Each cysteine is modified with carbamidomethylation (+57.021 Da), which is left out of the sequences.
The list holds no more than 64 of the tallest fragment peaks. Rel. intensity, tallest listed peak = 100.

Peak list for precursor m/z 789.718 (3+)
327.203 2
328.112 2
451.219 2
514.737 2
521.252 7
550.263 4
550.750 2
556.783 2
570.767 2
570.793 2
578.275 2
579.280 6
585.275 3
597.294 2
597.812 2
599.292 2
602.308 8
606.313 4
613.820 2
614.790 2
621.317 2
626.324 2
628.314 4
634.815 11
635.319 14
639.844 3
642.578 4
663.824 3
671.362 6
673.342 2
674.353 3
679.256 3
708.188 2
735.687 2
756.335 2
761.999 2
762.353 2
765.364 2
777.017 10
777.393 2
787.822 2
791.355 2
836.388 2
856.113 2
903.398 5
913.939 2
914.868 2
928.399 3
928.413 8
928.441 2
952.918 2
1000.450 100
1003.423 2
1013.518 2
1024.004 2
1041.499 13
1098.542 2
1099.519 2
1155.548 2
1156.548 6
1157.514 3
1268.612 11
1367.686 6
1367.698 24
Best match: YSHPGGTVEIVAGVPDDAPGSWR (0.90)
Mods: none; Matched intensity: 66%; Backbone bonds with an ion: 9 of 22; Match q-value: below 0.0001; Measured neutral mass: 2366.132 Da; Order taken from the database: Y1-E9, P19-R23
Marked peaks:
327.203: int VAGV
328.112: int PDD
521.252: b10++
550.263: y10++
570.793: b11++
585.275: y5-NH3
597.294: b12-H2O++
602.308: y5
606.313: b12++
634.815: b13++
635.319: b13++ isotope
663.824: y13++
673.342: y6
903.398: y8
928.413: b9
1000.450: y9
1041.499: b10
1099.519: y10
1156.548: y11
1268.612: b13
1367.698: b14

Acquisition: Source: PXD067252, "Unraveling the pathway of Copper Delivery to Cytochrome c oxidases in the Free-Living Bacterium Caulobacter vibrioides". This one is from Caulobacter vibrioides NA1000. The sample: strain: NA1000; material: whole cells. The enzyme used for digestion was trypsin. The mass spectrometer used for acquisition was timsTOF Pro.